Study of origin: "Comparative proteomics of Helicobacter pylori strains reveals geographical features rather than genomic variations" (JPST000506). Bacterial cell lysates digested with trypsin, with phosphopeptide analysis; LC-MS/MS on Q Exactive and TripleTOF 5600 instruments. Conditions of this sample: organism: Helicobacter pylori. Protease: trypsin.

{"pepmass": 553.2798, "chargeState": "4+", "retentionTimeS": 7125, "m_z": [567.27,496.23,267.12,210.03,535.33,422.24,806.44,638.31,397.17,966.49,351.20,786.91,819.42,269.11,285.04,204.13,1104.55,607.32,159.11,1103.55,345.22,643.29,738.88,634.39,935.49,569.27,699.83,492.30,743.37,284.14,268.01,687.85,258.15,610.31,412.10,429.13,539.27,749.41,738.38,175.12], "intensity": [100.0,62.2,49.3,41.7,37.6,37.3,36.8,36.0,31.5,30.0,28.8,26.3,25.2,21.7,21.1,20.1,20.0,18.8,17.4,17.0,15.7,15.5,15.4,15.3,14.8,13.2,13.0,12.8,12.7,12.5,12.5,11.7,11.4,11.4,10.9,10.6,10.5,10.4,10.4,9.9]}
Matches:
1. HMGAVAAPTASLHFSQNTLEK [99%]
Mods: none | Calculated monoisotopic mass: 2209.0950 Da | Mass error: -2.2 ppm | Bonds covered: 10 of 20 | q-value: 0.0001 | Source protein: S-adenosylmethionine:tRNA ribosyltransferase-isomerase (queA, O25702) | Location: 181-201 | Observed mass: 2209.090 Da | Order taken from the database: H1-M2, G3-A4, A10-L12, S15-K21
Labelled peaks: y7 819.42, y8 966.49, y9 1103.55, y12++ 687.85, y13++ 738.38, y14++ 786.91, b2 269.11, b4 397.17, b5 496.23, b6 567.27, b6++ 284.14, b7 638.31, y2-H2O 258.15, a7 610.31, int. PTASLH 607.32, y13++ isotope 738.88, y9 isotope 1104.55